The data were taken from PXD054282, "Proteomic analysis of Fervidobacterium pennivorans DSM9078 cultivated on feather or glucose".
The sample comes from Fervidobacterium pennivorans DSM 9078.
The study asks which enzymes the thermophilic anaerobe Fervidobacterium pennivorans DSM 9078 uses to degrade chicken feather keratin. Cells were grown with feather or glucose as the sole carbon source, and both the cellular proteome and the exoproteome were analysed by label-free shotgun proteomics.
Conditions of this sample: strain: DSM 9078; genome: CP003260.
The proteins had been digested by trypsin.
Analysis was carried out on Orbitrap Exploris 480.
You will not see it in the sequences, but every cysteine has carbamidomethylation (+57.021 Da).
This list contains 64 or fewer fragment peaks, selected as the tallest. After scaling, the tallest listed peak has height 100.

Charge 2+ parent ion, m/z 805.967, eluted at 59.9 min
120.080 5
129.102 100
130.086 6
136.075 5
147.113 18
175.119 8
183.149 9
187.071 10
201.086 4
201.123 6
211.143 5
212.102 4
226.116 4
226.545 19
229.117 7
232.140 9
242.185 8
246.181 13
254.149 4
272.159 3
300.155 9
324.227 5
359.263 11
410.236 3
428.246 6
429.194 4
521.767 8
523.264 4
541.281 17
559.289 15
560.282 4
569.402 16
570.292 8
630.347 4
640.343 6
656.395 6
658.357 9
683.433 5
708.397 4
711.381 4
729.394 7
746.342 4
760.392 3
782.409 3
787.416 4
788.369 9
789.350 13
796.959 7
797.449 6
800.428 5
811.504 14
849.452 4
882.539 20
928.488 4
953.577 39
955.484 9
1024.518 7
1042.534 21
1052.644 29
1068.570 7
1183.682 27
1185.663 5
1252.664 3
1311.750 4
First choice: EGLKMVAAGANPILVK - confident
PTMs: none
Theoretical neutral mass: 1609.9225 Da
Share of listed intensity explained: 76%
Protein match: Chaperonin GroEL (groEL, H9U9J6)
Residues: 101-116
Neutral mass: 1609.919 Da
Order taken from the database: E1-G2, G9-A10
Fragment matches:
| m/z | ion |
|---|---|
| 129.102 | y1-H2O+ |
| 953.577 | y10+ |
| 1052.644 | y11+ |
| 1183.682 | y12+ |
| 1042.534 | b11+ |
| 882.539 | y9+ |
| 147.113 | y1+ |
| 541.281 | b5-H2O+ |
| 569.402 | y5+ |
| 559.289 | b5+ |
| 811.504 | y8+ |
| 246.181 | y2+ |
| 359.263 | y3+ |
| 187.071 | b2+ |
| 658.357 | b6+ |
| 300.155 | b3+ |
| 183.149 | int. PI-CO |
| 242.185 | int. LK |
| 521.767 | b11++ |
| 570.292 | b12++ |
| 729.394 | b7+ |
| 1024.518 | b11-H2O+ |
| 796.959 | parent-H2O++ |
| 656.395 | y13++ |
| 130.086 | y1-NH3+ |
| 640.343 | b6-H2O+ |
| 797.449 | parent-NH3++ |
| 428.246 | b4+ |
| 800.428 | b8+ |
| 211.143 | int. PI |
| 324.227 | int. PIL |
| 683.433 | y6+ |
| 212.102 | int. NP |
| 711.381 | b7-H2O+ |
| 928.488 | b10+ |
| 782.409 | b8-H2O+ |
| 410.236 | b4-H2O+ |
| 272.159 | a3+ |
| 1252.664 | b13+ |